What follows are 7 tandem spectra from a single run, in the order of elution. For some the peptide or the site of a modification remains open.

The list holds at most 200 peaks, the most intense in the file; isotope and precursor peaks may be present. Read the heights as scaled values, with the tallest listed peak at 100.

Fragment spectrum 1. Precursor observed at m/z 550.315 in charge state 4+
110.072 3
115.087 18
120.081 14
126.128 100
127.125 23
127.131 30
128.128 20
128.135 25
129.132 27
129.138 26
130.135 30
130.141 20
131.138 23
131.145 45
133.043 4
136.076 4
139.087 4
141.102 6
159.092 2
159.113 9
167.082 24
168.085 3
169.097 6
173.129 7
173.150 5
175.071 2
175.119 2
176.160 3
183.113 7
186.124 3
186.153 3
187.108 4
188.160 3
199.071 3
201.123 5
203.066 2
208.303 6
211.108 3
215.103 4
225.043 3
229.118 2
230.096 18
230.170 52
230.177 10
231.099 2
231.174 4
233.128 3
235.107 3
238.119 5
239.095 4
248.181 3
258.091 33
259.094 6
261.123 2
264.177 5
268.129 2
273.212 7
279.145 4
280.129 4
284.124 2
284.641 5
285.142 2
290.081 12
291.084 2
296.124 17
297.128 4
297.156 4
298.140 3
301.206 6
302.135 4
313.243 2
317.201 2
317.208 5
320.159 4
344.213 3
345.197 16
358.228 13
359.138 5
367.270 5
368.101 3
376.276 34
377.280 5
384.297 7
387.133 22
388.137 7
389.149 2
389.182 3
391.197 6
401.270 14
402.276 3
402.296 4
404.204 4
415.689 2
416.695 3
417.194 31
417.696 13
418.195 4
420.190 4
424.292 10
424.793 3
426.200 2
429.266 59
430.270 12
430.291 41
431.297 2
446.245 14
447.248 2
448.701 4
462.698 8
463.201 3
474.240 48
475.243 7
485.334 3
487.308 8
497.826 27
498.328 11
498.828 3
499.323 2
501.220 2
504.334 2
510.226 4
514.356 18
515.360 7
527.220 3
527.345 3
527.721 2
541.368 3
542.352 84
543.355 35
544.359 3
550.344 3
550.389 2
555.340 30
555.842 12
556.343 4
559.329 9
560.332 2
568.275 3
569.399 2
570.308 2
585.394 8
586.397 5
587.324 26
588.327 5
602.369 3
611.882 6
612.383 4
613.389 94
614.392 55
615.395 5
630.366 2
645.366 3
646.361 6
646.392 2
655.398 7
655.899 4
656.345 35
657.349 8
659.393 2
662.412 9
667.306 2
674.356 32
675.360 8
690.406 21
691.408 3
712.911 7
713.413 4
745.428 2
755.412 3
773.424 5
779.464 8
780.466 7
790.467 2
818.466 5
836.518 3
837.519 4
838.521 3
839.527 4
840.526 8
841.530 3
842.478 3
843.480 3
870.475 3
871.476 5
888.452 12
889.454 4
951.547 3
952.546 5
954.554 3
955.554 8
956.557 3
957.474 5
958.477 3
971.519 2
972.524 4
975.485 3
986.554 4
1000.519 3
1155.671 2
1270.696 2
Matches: unassigned

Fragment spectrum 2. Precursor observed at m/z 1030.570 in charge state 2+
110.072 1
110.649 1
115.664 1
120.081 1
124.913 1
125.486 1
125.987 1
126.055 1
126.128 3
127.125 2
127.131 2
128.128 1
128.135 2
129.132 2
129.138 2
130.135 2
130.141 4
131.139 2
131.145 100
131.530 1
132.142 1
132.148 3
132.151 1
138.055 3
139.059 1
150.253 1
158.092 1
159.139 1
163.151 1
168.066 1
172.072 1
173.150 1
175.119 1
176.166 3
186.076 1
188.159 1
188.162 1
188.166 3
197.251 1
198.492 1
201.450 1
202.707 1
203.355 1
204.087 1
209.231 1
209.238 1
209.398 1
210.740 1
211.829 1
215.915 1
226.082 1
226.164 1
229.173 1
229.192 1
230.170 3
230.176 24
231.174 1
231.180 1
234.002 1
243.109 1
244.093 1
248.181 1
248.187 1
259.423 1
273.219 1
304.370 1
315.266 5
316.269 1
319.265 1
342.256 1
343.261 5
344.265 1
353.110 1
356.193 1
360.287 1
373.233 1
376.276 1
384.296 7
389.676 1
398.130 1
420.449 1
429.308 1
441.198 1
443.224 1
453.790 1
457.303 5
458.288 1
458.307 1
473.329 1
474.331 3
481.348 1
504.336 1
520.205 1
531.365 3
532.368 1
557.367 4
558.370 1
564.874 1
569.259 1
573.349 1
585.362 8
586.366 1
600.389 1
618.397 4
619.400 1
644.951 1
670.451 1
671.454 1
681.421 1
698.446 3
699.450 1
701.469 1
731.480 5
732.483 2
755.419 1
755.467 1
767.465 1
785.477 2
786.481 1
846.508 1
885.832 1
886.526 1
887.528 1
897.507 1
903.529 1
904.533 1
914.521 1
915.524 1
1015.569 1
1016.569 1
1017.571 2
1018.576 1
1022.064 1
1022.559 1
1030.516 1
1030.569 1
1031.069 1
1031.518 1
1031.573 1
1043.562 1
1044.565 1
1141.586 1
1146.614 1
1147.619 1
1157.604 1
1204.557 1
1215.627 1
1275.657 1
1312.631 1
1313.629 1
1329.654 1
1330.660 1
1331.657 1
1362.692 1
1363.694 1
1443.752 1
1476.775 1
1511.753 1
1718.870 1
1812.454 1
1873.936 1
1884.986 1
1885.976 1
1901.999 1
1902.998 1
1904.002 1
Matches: no confident match

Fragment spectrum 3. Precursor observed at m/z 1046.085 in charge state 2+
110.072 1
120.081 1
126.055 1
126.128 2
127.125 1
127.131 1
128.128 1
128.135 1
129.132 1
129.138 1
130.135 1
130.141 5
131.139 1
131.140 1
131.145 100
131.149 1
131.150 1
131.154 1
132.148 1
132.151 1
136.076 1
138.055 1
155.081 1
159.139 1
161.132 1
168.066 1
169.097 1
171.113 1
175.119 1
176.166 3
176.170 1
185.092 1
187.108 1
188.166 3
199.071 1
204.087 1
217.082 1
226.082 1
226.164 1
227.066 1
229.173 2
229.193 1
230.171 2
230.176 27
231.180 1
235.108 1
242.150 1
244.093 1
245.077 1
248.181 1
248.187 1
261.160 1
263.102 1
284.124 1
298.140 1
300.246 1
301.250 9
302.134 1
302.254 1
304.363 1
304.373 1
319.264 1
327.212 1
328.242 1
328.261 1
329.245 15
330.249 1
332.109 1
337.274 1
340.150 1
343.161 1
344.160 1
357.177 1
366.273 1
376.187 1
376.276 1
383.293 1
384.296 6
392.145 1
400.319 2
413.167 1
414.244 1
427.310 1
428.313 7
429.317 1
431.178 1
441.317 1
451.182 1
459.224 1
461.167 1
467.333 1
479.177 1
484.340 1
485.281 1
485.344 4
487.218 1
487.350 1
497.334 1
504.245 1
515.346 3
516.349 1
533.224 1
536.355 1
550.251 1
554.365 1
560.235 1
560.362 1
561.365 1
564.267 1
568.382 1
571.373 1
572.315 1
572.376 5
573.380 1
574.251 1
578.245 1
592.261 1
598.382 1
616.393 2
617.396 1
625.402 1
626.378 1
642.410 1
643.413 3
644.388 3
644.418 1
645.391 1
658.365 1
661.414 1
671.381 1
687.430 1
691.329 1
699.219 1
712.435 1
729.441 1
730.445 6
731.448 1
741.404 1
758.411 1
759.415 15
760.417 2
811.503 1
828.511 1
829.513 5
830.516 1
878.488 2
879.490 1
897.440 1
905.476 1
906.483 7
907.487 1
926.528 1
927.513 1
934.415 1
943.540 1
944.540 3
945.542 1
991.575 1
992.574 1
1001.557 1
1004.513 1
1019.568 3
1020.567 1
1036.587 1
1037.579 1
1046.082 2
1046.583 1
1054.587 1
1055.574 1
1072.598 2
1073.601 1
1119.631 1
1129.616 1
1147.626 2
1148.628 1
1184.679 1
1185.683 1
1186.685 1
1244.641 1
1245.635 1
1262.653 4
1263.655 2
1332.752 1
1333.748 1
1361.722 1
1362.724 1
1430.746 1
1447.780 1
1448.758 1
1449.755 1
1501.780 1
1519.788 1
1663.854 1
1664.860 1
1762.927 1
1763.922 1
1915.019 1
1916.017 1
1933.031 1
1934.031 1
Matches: unknown

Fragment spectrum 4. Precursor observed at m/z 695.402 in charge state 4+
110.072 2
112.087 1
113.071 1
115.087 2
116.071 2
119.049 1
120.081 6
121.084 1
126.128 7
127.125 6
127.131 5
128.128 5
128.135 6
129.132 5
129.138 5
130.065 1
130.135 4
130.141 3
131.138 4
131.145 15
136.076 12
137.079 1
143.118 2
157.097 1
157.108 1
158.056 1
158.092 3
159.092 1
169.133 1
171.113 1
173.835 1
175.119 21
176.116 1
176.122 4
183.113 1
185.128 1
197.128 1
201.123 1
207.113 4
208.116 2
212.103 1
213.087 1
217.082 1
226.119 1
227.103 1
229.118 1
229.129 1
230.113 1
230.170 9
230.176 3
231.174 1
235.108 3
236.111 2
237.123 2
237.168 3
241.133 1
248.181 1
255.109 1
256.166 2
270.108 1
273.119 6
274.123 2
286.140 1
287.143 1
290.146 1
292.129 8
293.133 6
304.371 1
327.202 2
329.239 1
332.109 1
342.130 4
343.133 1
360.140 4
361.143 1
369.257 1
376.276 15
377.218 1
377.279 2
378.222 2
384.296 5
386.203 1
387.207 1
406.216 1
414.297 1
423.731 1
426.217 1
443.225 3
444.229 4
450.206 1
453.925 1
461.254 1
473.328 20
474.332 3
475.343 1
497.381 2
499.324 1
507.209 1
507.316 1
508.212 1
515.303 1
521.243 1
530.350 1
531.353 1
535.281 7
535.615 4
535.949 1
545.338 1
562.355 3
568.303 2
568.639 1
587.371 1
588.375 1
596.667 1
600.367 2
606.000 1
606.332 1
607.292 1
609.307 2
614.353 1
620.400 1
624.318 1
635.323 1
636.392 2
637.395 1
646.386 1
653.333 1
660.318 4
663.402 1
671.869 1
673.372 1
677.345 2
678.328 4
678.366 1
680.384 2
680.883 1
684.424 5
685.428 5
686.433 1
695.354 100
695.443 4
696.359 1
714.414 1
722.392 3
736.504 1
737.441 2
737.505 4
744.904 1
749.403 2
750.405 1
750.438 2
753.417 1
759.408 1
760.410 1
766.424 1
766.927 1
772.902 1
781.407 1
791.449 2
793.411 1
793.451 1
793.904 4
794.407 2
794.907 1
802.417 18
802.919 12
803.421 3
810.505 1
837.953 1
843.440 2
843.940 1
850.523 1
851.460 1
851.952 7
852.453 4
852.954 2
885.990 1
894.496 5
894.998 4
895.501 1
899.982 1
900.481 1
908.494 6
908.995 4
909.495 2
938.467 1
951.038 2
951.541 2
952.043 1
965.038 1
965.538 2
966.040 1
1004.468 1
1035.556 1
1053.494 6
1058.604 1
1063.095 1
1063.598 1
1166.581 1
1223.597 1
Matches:
1. (+229.16)-VRDEFVIRDEDVIILTYPK(+229.16) (strong, 95%)
Explained intensity: 42%
Assigned peaks:
112.09: imm. R-NH3
120.08: imm. F
121.08: imm. F isotope
126.13: tag reporter
127.13: tag reporter
127.13: tag reporter
128.13: tag reporter
128.14: tag reporter
129.13: tag reporter
129.14: tag reporter
130.14: tag reporter
130.14: tag reporter
131.14: tag reporter
131.15: tag reporter
136.08: imm. Y
137.08: imm. Y isotope
230.17: tag ion
231.17: tag ion isotope
237.17: y2^2+
329.24: b1
376.28: y1
377.28: y1 isotope
453.93: b9^3+
473.33: y2
474.33: y2 isotope
535.28: b11^3+
535.62: b11^3+ isotope
535.95: b11^3+ 2nd isotope
568.30: b12^3+
568.64: b12^3+ isotope
600.37: b3
606.00: b13^3+
606.33: b13^3+ isotope
614.35: b8-NH3^2+
636.39: y3
637.40: y3 isotope
671.87: b9-NH3^2+
680.38: b9^2+
680.88: b9^2+ isotope
737.44: y4
744.90: b10^2+
793.41: b11-H2O^2+
793.90: b11-NH3^2+
794.41: b11-NH3^2+ isotope
794.91: b11-NH3^2+ 2nd isotope
802.42: b11^2+
802.92: b11^2+ isotope
803.42: b11^2+ 2nd isotope
843.44: b12-NH3^2+
843.94: b12-NH3^2+ isotope
850.52: y5
851.95: b12^2+
852.45: b12^2+ isotope
852.95: b12^2+ 2nd isotope
899.98: b13-NH3^2+
900.48: b13-NH3^2+ isotope
908.49: b13^2+
909.00: b13^2+ isotope
909.50: b13^2+ 2nd isotope
965.04: b14^2+
965.54: b14^2+ isotope
966.04: b14^2+ 2nd isotope
1063.10: b16-H2O^2+
1063.60: b16-H2O^2+ isotope

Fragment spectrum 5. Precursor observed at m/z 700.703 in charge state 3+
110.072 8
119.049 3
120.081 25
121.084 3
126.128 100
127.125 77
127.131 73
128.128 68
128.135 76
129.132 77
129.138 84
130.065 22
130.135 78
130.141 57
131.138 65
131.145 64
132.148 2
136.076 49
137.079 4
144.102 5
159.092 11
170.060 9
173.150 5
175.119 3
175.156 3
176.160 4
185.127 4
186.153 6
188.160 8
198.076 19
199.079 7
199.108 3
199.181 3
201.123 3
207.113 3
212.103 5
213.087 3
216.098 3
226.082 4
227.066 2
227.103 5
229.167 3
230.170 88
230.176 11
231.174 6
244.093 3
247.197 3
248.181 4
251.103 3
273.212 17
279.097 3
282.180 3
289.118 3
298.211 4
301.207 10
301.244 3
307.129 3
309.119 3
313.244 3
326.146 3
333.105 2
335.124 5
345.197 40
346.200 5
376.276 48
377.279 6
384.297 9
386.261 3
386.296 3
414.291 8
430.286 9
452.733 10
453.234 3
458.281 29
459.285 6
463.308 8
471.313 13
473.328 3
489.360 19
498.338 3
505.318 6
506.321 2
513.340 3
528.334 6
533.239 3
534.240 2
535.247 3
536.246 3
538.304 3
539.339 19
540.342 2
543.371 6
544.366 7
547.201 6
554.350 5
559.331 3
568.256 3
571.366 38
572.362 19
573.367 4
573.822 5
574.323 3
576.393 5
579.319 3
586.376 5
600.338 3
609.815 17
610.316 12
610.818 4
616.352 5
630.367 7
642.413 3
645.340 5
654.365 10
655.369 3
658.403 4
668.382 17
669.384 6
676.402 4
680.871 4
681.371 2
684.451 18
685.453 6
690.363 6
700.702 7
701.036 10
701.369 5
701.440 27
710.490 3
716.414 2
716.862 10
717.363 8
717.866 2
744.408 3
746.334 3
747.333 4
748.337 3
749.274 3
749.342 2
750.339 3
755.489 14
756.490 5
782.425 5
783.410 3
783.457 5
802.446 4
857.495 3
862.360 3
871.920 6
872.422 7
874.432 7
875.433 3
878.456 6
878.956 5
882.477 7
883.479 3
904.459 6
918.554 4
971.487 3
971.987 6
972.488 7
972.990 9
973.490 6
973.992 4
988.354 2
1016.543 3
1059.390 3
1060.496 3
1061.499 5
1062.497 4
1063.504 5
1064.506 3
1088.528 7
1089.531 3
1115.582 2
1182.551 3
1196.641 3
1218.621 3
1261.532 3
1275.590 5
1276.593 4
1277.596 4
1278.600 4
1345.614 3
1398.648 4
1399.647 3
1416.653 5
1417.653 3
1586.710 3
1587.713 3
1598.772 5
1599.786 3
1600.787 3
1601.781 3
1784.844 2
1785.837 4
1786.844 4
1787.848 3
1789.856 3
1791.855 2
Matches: not identified

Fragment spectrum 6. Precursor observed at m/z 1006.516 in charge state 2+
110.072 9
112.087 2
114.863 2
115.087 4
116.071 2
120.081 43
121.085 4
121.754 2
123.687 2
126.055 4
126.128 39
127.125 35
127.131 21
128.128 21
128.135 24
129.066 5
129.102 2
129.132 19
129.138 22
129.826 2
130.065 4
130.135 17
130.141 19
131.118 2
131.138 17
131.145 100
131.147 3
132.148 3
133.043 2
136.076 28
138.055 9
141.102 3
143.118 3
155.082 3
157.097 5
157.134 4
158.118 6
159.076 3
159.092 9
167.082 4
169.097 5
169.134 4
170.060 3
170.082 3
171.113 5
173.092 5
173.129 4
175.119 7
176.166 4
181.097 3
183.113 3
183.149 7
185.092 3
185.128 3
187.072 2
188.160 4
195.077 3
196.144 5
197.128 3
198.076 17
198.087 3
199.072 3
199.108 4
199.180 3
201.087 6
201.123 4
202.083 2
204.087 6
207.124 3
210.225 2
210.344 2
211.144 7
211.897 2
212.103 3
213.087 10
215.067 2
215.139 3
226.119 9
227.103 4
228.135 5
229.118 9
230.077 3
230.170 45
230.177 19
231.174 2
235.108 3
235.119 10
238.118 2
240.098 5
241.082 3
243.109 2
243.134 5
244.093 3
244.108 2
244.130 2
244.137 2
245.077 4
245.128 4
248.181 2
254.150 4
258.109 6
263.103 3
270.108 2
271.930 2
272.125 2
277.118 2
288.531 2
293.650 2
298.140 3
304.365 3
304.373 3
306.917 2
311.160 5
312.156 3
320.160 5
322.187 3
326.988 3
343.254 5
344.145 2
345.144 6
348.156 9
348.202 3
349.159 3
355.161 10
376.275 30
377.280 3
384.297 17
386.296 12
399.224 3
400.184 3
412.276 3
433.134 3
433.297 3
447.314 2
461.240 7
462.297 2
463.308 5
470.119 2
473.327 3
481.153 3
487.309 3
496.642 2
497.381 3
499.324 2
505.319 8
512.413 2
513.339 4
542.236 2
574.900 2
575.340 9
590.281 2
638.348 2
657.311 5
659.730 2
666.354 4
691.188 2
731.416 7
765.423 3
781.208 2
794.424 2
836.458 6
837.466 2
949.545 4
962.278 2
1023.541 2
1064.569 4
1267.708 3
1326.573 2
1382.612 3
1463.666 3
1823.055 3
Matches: unidentified

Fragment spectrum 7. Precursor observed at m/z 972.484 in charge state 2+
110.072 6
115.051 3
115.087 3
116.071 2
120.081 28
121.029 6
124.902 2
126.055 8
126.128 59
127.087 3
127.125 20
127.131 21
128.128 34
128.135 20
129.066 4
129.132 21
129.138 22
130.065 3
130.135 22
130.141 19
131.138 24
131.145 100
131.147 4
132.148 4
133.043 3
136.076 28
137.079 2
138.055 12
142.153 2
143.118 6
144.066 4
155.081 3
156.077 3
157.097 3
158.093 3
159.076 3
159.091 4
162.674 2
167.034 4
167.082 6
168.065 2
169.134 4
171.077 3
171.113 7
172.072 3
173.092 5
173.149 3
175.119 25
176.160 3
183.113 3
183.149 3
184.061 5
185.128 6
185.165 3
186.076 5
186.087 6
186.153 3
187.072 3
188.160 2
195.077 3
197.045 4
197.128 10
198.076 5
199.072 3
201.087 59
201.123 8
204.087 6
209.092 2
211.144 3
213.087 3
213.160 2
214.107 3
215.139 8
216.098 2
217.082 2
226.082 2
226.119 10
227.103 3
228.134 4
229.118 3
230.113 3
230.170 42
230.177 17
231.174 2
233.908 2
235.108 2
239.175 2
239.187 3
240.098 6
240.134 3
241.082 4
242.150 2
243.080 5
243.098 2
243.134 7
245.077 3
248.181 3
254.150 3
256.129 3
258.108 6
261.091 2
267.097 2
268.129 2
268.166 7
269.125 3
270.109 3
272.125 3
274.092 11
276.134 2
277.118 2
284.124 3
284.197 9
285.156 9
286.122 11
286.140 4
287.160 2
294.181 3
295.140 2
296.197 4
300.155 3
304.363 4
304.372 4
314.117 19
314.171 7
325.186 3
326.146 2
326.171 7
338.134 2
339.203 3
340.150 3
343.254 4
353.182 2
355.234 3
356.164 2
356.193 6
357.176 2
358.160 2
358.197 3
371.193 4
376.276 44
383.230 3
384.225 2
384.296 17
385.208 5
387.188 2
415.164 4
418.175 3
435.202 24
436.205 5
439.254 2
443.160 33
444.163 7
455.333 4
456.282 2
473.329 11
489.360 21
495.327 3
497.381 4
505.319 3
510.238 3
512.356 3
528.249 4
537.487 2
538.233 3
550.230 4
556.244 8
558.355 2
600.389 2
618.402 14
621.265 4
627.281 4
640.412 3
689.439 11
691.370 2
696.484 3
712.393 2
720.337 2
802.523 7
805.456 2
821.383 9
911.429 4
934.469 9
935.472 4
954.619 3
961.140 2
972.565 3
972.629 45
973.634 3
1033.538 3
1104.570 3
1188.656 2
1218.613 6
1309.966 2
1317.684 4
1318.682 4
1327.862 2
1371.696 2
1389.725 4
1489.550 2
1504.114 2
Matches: unknown

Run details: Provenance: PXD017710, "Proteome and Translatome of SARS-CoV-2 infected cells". Organism(s): Homo sapiens. Methanol/chloroform precipitation, urea lysis, LysC/trypsin digestion, C18 SepPak desalting, TMT labelling, pooling, high-pH reversed-phase fractionation (8 fractions); Q Exactive HF. Sample details: run type: fraction series; material: cells; fraction: 4. Digestion of the proteins employed trypsin. Acquisition details: instrument Q Exactive HF, fragmentation HCD.